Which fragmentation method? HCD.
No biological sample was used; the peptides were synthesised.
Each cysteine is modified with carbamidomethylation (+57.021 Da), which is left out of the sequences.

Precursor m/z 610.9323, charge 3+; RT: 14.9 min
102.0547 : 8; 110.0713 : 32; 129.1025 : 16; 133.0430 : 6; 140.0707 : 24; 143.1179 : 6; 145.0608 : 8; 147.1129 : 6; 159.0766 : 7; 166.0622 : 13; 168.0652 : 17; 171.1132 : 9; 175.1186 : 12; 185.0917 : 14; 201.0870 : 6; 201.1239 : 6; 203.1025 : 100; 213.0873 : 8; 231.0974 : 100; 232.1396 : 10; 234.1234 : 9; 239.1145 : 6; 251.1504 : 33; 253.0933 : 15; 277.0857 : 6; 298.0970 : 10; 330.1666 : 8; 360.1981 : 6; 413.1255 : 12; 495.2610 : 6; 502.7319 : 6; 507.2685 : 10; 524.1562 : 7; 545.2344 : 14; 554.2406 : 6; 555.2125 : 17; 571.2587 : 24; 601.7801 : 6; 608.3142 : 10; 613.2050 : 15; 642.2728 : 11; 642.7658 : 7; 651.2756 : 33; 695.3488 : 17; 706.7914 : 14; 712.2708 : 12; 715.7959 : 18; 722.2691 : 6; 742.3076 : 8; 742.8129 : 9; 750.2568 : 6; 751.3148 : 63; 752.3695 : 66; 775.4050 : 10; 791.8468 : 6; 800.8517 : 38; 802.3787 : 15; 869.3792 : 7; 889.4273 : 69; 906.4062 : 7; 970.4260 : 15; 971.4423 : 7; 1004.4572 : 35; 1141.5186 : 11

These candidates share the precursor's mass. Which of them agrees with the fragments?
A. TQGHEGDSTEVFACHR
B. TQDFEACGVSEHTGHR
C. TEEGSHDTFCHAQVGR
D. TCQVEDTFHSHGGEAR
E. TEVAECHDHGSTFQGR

Result: E, TEVAECHDHGSTFQGR.

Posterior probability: 99%
Marked peaks: 175.1186 y1, 232.1396 y2, 360.1981 y3, 507.2685 y4, 608.3142 y5, 695.3488 y6, 752.3695 y7, 889.4273 y8, 1004.4572 y9, 502.7319 y9++, 1141.5186 y10, 571.2587 y10++, 651.2756 y11++, 715.7959 y12++, 751.3148 y13++, 800.8517 y14++, 231.0974 b2, 330.1666 b3, 642.2728 y11-H2O++, 642.7658 y11-NH3++, 706.7914 y12-H2O++, 742.3076 y13-H2O++, 742.8129 y13-NH3++, 791.8468 y14-H2O++, 213.0873 b2-H2O, 203.1025 a2, 143.1179 internal-VA-CO, 145.0608 internal-GS, 171.1132 internal-VA, 201.0870 internal-AE, 253.0933 internal-HD, 298.0970 internal-CH, 413.1255 internal-CHD, 102.0547 Imm-E, 110.0713 Imm-H, 133.0430 Imm-C(cam)